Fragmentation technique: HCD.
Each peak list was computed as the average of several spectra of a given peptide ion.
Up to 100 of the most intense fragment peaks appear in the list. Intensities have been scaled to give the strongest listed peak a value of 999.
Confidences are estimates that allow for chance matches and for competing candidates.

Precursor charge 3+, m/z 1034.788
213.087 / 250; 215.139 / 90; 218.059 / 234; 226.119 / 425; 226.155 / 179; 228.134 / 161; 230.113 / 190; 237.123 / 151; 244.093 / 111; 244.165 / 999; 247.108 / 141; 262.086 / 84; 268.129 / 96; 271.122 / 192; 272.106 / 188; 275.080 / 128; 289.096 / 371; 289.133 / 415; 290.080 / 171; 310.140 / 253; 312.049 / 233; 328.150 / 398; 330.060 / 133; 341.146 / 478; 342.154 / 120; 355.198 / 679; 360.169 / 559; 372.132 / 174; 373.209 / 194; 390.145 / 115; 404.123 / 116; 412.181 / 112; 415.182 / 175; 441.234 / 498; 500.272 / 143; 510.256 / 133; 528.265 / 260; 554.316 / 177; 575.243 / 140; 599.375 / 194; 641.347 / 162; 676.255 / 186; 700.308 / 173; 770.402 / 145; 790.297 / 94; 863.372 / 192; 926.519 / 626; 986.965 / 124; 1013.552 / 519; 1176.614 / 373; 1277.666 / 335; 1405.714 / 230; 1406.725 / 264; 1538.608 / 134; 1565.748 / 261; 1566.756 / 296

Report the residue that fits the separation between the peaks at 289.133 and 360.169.
Delta = 71.036; match: alanine (A) (residue mass 71.037).

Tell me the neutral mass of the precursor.
A neutral mass of 3101.342 Da follows from (m/z − 1.00728) × 3.

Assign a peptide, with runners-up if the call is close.
  C[Carbamidomethyl]KAPDQYGDNC[Carbamidomethyl]EVC[Carbamidomethyl]GATYSPTELIEPK 99%

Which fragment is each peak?
y2 (244.165) | y3 (373.209) | y5 (599.375) | y8 (926.519) | y9 (1013.552) | y10 (1176.614) | y11 (1277.666) | y13 (1405.714) | y14 (1565.748) | b2 (289.133) | b3 (360.169) | b6 (700.308) | b7 (863.372) | y2-H2O (226.155) | y3-H2O (355.198) | b2-H2O (271.122) | b2-NH3 (272.106) | int PD (213.087) | int C[Carbamidomethyl]G (218.059) | int GAT (230.113) | int DQ (244.093) | int C[Carbamidomethyl]E-CO (262.086) | int NC[Carbamidomethyl] (275.080) | int C[Carbamidomethyl]GA (289.096) | int C[Carbamidomethyl]E (290.080) | int PTE-H2O (310.140) | int PTE (328.150) | int PDQ (341.146) | int C[Carbamidomethyl]GAT (390.145) | int NC[Carbamidomethyl]E (404.123) | int APDQ (412.181) | int SPTE (415.182) | int PTEL (441.234) | int PTELI (554.316) | int PDQYGD (676.255) | int PDQ iso1 (342.154) | y13 iso1 (1406.725) | y14 iso1 (1566.756)